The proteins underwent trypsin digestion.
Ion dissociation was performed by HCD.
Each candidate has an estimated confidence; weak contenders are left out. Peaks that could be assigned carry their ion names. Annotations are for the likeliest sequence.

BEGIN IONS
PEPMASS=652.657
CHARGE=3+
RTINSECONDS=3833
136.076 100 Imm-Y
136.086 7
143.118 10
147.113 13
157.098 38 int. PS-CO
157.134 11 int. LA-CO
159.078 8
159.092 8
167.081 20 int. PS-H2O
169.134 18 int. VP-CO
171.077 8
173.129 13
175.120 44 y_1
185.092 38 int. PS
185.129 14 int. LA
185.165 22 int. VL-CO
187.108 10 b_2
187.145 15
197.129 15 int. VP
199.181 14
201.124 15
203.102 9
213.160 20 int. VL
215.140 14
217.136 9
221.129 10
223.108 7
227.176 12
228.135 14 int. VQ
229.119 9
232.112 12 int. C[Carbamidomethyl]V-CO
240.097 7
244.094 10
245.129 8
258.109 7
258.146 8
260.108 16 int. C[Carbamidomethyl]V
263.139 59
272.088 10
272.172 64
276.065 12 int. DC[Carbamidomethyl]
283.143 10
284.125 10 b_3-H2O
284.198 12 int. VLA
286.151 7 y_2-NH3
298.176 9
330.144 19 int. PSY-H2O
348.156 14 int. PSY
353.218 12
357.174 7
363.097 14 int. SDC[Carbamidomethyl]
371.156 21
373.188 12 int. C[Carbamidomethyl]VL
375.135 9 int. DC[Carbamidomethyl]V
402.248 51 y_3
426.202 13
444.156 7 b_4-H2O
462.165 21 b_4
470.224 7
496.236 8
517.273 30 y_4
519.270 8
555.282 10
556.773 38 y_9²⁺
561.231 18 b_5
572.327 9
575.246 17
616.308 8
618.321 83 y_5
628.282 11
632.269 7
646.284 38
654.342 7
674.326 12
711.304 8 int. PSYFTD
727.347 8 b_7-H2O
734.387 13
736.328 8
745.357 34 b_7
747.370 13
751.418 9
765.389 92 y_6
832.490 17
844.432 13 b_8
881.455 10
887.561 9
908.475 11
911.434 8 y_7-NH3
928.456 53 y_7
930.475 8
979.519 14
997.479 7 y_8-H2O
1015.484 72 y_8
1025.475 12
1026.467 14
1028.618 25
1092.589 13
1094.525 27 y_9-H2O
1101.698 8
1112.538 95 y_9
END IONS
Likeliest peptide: VSDC[Carbamidomethyl]VLAVPSYFTDVQR 0.99
Modifications: carbamidomethylation on C4
Calculated monoisotopic mass: 1954.9459 Da
Intensity explained: 61%
Cleavages seen: 12 of 16
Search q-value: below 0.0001
Measured neutral mass: 1954.949 Da
Order not shown by the fragments: V1-S2, D3-C4, L6-A7, V15-Q16